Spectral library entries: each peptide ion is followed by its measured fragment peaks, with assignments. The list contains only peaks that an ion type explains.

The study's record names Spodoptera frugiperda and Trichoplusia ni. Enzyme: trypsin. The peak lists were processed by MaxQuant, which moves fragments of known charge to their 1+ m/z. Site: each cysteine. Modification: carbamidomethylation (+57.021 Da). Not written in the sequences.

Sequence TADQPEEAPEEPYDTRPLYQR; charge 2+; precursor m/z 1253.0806
244.093 5 int. DQ
259.092 4 int. EE
288.119 5 b3
303.178 3 y2
330.129 3 int. EEA
338.133 3 int. PEE-H2O
356.145 23 int. PEE
376.149 3 int. PYD
416.176 6 b4
427.182 16 int. PEEA
676.377 23 y5
731.289 16 int. PEEPYD
771.314 3 b7
824.340 7 b8-H2O
842.350 9 b8
915.523 3 y7-H2O
916.501 16 y7-NH3
923.439 2 y15-H2O 2+
933.526 100 y7
1031.531 3 y8-NH3
1100.523 6 y18-H2O 2+
1291.642 14 y10-NH3
1308.668 30 y10
1419.696 4 y11-H2O
1437.710 9 y11
1572.636 3 b14
1646.776 17 y13-NH3
1663.802 21 y13
1717.828 3 y14-NH3
1734.843 35 y14
1863.887 10 y15
1992.928 3 y16
2089.982 17 y17
2201.017 76 y18-NH3
2218.039 41 y18
2333.062 5 y19
Estimated confidence: secure

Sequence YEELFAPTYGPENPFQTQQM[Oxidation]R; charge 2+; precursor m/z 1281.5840
120.081 20 Imm-F
136.076 34 Imm-Y
175.119 10 y1
181.097 8 int. PT-H2O
199.108 8 int. PT
219.113 5 int. FA
243.133 9 int. EL
259.092 14 int. EE
261.159 9 int. LF
265.118 19 a2
293.113 45 b2
332.197 7 int. LFA
341.146 6 int. PEN
386.211 5 y3-CH4SO
390.202 8 int. ELF
419.193 5 int. PTYG
422.155 48 b3
450.214 6 y3
507.245 6 a4
514.274 6 y4-CH4SO
535.240 16 b4
578.276 13 y4
615.320 13 y5-CH4SO
645.284 6 int. PTYGPE
654.309 5 a5
679.317 16 y5
682.311 5 b5
725.347 5 a6
743.381 6 y6-CH4SO
753.345 6 b6
807.372 8 y6
987.499 43 y8-CH4SO
1051.498 34 y8
1101.539 14 y9-CH4SO
1165.542 9 y9
1327.638 26 y11-CH4SO
1384.659 51 y12-CH4SO
1391.633 18 y11
1448.657 25 y12
1547.722 13 y13-CH4SO
1745.822 100 y15-CH4SO
1809.817 37 y15
1816.859 18 y16-CH4SO
1880.861 7 y16
1963.936 5 y17-CH4SO
Estimated confidence: secure